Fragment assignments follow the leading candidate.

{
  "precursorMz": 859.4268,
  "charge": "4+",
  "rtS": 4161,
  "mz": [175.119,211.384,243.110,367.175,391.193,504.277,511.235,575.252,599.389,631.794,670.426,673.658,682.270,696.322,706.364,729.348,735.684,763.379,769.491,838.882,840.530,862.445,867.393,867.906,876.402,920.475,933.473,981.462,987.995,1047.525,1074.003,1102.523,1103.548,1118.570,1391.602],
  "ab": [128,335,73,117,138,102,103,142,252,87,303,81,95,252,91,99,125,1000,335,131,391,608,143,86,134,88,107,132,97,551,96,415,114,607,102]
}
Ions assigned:
  175.119 y1 +R
  391.193 y3 +SE
  504.277 y4 +I
  706.364 y6 +MA
  763.379 y7 +G
  862.445 y8 +V
  933.473 y9 +A
  1047.525 y10 +N
  1118.570 y11 +A
  367.175 b4
  511.235 b10²⁺
  575.252 b12²⁺ +AG
  631.794 b13²⁺ +I
  696.322 b14²⁺ +E
  876.402 b18²⁺
  981.462 b20²⁺ +PL
  673.658 b21³⁺ +G
  1074.003 b22²⁺ +Q
  1102.523 b23²⁺ +G
  838.882 b17-H2O²⁺
  867.393 b18-H2O²⁺
  243.110 internal-GQG
Hits: {"TAGHPEYGHAAGIETTTGPLGQGIANAVGMAISER": "99%"}
Modified residues: none
Chemical formula: C146H232N44O50S
Precursor error: +2.8 ppm
Matched intensity: 68%
From protein: Transketolase (tkt, Q57BF3)
Residues: 101-135
Species: Brucella abortus
Measured neutral mass: 3433.678 Da

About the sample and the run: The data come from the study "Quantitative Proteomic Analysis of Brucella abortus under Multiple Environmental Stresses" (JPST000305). Species sampled: Brucella abortus. The sample: strain: 104-M; material: cells. Proteins were subjected to digestion with trypsin. For these measurements the instrument was Q Exactive.